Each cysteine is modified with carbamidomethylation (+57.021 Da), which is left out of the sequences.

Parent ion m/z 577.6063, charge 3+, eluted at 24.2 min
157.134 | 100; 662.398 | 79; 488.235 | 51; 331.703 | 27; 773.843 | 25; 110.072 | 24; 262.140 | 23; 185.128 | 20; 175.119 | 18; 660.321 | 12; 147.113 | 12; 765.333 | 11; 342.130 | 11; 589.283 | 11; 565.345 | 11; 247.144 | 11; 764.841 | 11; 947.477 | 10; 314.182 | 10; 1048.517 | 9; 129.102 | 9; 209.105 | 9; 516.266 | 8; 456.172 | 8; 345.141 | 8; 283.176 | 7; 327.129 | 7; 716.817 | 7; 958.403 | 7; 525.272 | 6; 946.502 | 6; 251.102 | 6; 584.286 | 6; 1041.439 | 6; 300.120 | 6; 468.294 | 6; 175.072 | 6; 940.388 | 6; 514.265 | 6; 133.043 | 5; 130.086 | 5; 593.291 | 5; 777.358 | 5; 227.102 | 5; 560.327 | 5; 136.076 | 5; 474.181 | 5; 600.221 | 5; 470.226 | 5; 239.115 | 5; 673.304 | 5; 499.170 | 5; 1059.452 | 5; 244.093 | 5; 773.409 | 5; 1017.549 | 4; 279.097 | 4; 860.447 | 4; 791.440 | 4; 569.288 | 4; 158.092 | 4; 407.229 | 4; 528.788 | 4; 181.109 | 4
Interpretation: AINSCHTSSLATPEDK
Confidence: 0.99
Monoisotopic mass: 1729.7941 Da | Precursor mass error: +1.7 ppm | Explained intensity: 57% | Cleavages seen: 12 of 15 | Taxon: Homo sapiens | Neutral mass: 1729.797 Da | Stretches of unproven order: A1-I2, P13-E14
Identified fragments: 147.113 y1; 262.140 y2; 488.235 y4; 589.283 y5; 660.321 y6; 773.409 y7; 947.477 y9; 1048.517 y10; 593.291 y11^2; 673.304 y12^2; 716.817 y13^2; 773.843 y14^2; 185.128 b2; 958.403 b9; 129.102 y1-H2O; 130.086 y1-NH3; 470.226 y4-H2O; 584.286 y11-H2O^2; 764.841 y14-H2O^2; 765.333 y14-NH3^2; 940.388 b9-H2O; 157.134 a2; 175.072 SS internal; 227.102 PE internal; 239.115 HT internal; 342.130 PED internal; 499.170 NSCH internal; 110.072 Imm-H; 133.043 Imm-C(cam)

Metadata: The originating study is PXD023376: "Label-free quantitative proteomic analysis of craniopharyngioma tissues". Sample species: Homo sapiens. Label-free proteomic comparison of the two craniopharyngioma subtypes, adamantinomatous (ACP) and papillary (PCP), using frozen tumor tissue. Six ACP and six PCP tumors were each analysed by single-run LC-MS/MS to find subtype-associated protein changes. Conditions of this sample: material: tumor tissue; clinical group: adamantinomatous craniopharyngioma. Digestion was done with trypsin. The spectra come from Q Exactive Plus, and fragmentation was by HCD.